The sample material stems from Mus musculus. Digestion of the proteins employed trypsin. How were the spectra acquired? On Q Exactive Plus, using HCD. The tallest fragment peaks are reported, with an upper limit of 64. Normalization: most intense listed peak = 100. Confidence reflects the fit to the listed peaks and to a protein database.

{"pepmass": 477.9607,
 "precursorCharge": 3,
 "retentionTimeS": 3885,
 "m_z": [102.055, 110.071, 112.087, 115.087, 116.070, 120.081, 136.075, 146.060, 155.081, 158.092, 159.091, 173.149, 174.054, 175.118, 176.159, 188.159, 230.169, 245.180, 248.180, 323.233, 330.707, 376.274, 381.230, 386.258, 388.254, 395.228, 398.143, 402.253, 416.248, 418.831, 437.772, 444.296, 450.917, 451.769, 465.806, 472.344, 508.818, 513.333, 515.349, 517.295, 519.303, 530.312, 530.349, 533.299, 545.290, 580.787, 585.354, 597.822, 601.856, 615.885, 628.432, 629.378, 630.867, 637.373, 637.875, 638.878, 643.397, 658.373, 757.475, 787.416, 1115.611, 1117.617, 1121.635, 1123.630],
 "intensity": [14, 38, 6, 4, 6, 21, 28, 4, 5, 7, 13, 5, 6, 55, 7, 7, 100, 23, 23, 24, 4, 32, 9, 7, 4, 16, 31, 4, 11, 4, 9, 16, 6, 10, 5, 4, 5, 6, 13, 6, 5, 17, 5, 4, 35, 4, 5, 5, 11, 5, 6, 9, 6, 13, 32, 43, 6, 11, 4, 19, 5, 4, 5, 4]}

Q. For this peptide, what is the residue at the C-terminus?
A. R (arginine).

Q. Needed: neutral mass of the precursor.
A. Computed: 1430.860 Da. Method: (m/z − 1.00728) × 3.

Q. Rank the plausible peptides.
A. [TMT6plex]-WELELK[TMT6plex]R (firm, 99%)

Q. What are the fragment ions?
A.
- 175.12: y1
- 323.23: y3²⁺
- 444.30: y5²⁺
- 508.82: y6²⁺
- 416.25: b1
- 545.29: b2
- 658.37: b3
- 787.42: b4
- 629.38: b6²⁺
- 158.09: y1-NH3
- 515.35: y2-NH3
- 628.43: y3-NH3
- 757.48: y4-NH3
- 388.25: a1
- 517.30: a2
- 102.06: imm(E)
- 112.09: imm(R-NH3)
- 159.09: imm(W)
- 230.17: tag ion